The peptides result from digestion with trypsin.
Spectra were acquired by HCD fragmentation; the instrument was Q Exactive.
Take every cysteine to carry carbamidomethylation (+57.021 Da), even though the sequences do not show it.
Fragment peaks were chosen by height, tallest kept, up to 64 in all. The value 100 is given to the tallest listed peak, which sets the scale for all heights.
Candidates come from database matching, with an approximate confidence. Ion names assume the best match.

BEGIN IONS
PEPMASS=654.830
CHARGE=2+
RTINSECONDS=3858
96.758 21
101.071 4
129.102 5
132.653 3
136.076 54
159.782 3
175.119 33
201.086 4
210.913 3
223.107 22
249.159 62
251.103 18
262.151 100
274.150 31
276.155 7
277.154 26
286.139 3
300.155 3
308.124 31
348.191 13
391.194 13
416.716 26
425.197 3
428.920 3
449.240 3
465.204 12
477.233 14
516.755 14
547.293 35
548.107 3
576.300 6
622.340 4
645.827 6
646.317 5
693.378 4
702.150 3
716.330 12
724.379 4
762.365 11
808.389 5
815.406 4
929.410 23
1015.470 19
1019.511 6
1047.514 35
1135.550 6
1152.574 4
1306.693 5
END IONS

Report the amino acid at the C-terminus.
Arginine, R.

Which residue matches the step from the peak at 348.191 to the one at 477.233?
The gap comes to 129.042. The residue that fits is glutamate (E), residue mass 129.043.

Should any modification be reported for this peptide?
No, none.

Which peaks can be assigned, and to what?
y2+ 262.151
a2+ 249.159
imm(Y) 136.076
b9+ 1047.514
y4+ 547.293
y1+ 175.119
y7++ 416.716
b2+ 277.154
y9-NH3+ 1015.470
b4+ 477.233
y9++ 516.755
b3+ 348.191
y3+ 391.194
y6-NH3+ 716.330
b7+ 762.365
b5+ 576.300
a9+ 1019.511
prec-H2O++ 645.827
prec-NH3++ 646.317
internal-AE 201.086
y7-NH3+ 815.406
internal-AEV 300.155
a4+ 449.240
internal-VAD 286.139

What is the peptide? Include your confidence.
YLAEVADRESR [very high, 99%]

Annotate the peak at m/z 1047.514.
The peak at m/z 1047.514 comes from b9+, that is, the first 9 residues (YLAEVADRE), charge 1+.